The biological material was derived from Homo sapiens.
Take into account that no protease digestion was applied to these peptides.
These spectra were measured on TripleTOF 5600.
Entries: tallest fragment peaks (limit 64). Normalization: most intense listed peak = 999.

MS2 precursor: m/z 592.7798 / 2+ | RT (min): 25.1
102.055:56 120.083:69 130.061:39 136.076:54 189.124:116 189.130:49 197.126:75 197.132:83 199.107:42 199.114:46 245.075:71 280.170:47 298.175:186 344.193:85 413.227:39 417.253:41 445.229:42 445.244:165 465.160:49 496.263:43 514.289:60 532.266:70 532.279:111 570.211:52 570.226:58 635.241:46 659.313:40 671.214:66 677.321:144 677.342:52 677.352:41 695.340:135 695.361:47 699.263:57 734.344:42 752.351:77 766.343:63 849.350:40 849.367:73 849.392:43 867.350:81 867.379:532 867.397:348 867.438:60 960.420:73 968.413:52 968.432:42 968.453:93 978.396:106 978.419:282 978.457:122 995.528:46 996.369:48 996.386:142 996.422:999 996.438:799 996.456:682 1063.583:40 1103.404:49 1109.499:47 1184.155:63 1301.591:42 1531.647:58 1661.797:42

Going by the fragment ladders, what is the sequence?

Converting the precursor at m/z 592.7798 (2+) to neutral mass gives 1183.545 Da.

b series | from N-terminus | start H+ (1.007):
b2 199.107: +198.100 = maybe P + T; order not shown
b3 298.175: +99.068 = V
b4 445.244: +147.069 = F
b5 532.279: +87.035 = S
b6 695.340: +163.061 = Y
b7 752.351: +57.011 = G
b8 867.397: +115.046 = D
b9 996.438: +129.041 = E
Difference between MH+ less water and the last b ion: 170.10 = maybe A + V, or G + L/I; order not shown

Sequence with mass gaps: {198.100}VFSYGDE{170.10}.

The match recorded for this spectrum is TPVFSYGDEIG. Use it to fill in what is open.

Gap 198.100 -> TP (198.100)
Gap 170.10 -> IG (170.106)
Peptide mass: 1183.540 Da (calculated).

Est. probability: 99%
Matched peaks: 102.055 immonium E, 120.083 immonium F, 136.076 immonium Y, 189.124 y2, 199.107 b2, 280.170 b3-H2O, 298.175 b3, 445.244 b4, 465.160 internal YGDE, 532.279 b5, 677.321 b6-H2O, 695.340 b6, 734.344 b7-H2O, 752.351 b7, 849.367 b8-H2O, 867.397 b8, 968.432 y9-H2O, 978.419 b9-H2O, 996.438 b9, 1109.499 b10